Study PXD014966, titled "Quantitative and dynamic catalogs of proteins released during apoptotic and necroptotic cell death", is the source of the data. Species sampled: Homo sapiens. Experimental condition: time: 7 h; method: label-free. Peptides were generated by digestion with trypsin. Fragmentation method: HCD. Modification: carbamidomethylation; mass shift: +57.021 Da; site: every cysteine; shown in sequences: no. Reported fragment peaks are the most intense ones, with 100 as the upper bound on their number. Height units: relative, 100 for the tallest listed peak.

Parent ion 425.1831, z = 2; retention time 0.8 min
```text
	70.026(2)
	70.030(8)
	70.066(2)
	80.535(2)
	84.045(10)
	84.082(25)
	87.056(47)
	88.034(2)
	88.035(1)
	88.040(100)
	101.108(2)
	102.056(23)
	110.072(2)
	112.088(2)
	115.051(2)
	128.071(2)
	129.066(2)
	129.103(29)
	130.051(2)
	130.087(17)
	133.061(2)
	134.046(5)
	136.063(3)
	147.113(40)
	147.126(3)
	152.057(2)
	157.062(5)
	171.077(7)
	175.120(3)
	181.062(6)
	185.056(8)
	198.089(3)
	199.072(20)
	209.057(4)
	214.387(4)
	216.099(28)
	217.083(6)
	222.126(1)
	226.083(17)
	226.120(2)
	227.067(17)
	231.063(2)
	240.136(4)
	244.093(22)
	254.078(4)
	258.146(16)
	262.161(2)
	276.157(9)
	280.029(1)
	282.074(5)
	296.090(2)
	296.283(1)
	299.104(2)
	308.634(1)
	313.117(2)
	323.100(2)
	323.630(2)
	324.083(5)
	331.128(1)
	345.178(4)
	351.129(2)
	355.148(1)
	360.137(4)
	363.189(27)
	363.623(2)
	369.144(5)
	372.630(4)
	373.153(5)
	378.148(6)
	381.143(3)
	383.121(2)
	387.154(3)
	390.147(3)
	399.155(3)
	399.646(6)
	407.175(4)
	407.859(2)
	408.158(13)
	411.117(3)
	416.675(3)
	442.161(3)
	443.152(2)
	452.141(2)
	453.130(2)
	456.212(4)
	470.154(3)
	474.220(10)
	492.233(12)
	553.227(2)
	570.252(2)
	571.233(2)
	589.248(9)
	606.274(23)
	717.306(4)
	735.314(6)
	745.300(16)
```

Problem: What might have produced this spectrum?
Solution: {"NENESEK": "99%"}

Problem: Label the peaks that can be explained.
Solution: y1 (147.113), y2 (276.157), y3 (363.189), y4 (492.233), y5 (606.274), y6 (735.314), b2 (244.093), y1-18 (129.103), y1-17 (130.087), y2-18 (258.146), y3-18 (345.178), y4-18 (474.220), y5-17 (589.248), y6-18 (717.306), b2-18 (226.083), b2-17 (227.067), b4-17 (470.154), a1 (87.056), a2 (216.099), precursor-17(2+) (416.675), int ES-18 (199.072), int ES (217.083), int NES-18 (313.117), int NES (331.128), imm(E-18) (84.045), imm(K-17) (84.082), imm(K) (101.108), imm(E) (102.056)

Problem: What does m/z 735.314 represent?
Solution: m/z 735.314 = y6; the last 6 residues (ENESEK), charge 1+.

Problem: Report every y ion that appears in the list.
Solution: y1, y2, y3, y4, y5 and y6.